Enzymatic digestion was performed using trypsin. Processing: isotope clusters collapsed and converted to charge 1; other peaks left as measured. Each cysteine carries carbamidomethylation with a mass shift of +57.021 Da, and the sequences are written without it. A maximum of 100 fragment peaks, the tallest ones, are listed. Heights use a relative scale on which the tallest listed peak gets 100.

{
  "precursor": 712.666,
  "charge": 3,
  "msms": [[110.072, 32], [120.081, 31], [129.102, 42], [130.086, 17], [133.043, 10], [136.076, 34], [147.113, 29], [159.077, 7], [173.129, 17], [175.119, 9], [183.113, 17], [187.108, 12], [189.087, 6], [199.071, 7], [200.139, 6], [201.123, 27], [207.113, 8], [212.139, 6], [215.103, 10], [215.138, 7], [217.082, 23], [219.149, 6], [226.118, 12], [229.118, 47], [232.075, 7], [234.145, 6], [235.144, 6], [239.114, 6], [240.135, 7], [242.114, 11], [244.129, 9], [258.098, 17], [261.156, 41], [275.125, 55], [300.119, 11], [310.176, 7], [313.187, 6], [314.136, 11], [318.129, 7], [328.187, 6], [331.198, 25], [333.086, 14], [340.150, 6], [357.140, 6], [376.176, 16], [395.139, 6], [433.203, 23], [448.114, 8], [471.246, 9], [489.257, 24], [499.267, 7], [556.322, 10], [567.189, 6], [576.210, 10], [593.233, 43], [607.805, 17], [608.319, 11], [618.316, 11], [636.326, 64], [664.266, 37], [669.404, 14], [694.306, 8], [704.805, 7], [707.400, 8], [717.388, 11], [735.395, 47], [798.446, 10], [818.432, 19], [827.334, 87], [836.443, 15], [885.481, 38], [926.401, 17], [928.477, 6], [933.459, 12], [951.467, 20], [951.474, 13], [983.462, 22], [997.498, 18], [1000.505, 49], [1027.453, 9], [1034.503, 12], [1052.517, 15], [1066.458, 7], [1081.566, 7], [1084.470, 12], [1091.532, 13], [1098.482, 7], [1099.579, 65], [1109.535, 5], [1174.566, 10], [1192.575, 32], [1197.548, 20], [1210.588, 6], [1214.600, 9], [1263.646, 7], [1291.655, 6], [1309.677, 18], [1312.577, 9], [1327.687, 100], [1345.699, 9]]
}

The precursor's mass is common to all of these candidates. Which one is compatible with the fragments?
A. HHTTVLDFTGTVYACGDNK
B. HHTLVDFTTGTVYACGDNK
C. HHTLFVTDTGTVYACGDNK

Select C (HHTLFVTDTGTVYACGDNK). Count of matched b and y ions: 17 for A, 17 for B and 19 for C.

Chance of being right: 99%
Peak assignments:
110.072 immonium H
120.081 immonium F
129.102 y1-H2O
130.086 y1-NH3
133.043 immonium C(cam)
136.076 immonium Y
147.113 y1
159.077 int. TG
173.129 int. VT-CO
183.113 int. VT-H2O
189.087 int. TD-CO
199.071 int. TD-H2O
201.123 int. VT
215.138 int. TL
217.082 int. TD
232.075 int. AC
239.114 int. HT
244.129 y2-NH3
261.156 y2
275.125 b2
300.119 int. TDT-H2O
318.129 int. TDT
333.086 int. CGD
376.176 b3
395.139 int. YAC
433.203 y4
471.246 b4-H2O
489.257 b4
499.267 int. HTLF
576.210 y5-NH3
593.233 y5
618.316 b5-H2O
636.326 b5
664.266 y6
707.400 a6
717.388 b6-H2O
735.395 b6
818.432 b7-H2O
827.334 y7
836.443 b7
926.401 y8
933.459 b8-H2O
951.467 b8
1027.453 y9
1034.503 b9-H2O
1052.517 b9
1066.458 y10-H2O
1084.470 y10
1091.532 b10-H2O
1109.535 b10
1192.575 b11-H2O
1210.588 b11
1291.655 b12-H2O